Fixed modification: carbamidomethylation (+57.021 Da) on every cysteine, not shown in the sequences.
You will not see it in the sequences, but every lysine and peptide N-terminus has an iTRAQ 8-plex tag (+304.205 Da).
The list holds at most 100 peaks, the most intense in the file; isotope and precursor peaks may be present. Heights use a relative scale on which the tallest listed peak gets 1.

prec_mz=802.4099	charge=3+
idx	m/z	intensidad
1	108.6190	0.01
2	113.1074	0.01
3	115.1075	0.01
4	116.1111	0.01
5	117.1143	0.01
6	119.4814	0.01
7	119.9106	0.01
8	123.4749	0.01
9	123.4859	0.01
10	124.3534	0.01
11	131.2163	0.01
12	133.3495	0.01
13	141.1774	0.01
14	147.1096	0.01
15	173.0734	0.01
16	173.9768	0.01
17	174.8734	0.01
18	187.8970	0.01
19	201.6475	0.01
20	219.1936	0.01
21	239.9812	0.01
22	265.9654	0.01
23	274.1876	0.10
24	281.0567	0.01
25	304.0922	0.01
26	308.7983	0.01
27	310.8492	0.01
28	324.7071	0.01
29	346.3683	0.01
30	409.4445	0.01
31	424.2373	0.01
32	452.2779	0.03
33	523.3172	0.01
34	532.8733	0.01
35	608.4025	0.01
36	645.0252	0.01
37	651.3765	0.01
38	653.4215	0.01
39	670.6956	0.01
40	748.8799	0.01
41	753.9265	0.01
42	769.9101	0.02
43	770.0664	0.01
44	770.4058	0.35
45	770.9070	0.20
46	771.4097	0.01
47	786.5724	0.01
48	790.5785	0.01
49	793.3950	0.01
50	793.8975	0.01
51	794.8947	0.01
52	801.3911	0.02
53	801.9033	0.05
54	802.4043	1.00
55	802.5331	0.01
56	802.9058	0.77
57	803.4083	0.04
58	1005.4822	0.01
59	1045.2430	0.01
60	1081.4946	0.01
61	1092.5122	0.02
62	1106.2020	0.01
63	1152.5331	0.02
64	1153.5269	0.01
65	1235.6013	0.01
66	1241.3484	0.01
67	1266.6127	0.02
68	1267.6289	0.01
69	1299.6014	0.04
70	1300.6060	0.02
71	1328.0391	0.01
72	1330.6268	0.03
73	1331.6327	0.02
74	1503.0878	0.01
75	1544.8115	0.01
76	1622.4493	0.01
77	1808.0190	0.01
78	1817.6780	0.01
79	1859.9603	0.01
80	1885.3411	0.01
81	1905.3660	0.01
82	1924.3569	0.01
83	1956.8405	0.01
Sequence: no peptide assigned
Measured neutral mass: 2404.208 Da

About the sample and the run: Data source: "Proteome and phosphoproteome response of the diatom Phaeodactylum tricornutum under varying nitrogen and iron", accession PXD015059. Sample organism: Phaeodactylum tricornutum. Conditions of this sample: material: cells; fraction: fraction 4. Recorded on LTQ Orbitrap Velos.